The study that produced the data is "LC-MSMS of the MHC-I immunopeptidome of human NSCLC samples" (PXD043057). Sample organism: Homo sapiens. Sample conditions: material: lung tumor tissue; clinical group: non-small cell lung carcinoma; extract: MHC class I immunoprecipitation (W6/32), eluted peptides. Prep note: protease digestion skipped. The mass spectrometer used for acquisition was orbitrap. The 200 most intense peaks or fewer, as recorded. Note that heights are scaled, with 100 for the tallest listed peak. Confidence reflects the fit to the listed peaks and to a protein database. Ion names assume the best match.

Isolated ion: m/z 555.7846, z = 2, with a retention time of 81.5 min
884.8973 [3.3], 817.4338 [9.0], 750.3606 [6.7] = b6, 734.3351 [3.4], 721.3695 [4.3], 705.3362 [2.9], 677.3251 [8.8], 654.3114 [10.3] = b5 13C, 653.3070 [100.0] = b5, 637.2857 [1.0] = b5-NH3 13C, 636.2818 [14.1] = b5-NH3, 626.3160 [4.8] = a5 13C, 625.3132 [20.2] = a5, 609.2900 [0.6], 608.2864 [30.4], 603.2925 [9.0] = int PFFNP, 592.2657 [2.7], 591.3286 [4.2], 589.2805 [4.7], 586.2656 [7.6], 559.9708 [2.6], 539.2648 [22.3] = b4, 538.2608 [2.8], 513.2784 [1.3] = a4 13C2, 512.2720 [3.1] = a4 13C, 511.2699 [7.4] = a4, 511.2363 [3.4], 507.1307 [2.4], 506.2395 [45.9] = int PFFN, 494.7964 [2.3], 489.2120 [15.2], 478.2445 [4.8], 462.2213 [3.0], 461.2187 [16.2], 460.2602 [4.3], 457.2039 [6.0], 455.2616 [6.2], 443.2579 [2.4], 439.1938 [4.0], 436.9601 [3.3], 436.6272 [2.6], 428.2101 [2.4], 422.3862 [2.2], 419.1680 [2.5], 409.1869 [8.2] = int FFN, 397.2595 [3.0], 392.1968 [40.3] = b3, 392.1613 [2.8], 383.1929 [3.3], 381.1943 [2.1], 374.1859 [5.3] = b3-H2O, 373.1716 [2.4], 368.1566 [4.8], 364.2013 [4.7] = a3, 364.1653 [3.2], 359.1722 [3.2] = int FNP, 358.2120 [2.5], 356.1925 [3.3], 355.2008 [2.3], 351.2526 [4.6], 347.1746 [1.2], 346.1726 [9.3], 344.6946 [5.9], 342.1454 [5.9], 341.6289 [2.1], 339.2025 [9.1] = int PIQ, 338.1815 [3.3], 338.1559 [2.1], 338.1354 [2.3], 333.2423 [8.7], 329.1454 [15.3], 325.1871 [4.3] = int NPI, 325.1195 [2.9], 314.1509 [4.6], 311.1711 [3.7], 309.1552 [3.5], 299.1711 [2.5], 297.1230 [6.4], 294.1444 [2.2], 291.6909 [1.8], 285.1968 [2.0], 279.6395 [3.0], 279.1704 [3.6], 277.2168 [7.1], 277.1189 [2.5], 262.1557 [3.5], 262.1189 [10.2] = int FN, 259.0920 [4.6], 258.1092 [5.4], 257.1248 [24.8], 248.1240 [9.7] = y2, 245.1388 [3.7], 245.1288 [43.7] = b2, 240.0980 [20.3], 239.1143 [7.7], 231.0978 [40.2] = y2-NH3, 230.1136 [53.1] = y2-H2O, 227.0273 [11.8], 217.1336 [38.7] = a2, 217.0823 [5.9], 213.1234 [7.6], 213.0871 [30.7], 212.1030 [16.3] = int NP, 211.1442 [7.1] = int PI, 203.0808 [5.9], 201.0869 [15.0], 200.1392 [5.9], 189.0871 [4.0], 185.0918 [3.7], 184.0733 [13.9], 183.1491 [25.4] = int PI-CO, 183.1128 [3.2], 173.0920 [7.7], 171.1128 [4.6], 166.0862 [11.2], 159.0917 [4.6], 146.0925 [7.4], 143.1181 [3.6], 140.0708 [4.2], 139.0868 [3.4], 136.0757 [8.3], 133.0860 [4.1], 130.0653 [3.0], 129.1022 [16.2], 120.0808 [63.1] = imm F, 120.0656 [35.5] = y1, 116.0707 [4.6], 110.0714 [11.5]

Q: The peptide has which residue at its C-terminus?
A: T, that is, threonine.

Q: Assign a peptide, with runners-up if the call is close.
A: FPFFNPIQT [99%]

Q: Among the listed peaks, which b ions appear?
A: b2, b3, b4, b5 and b6.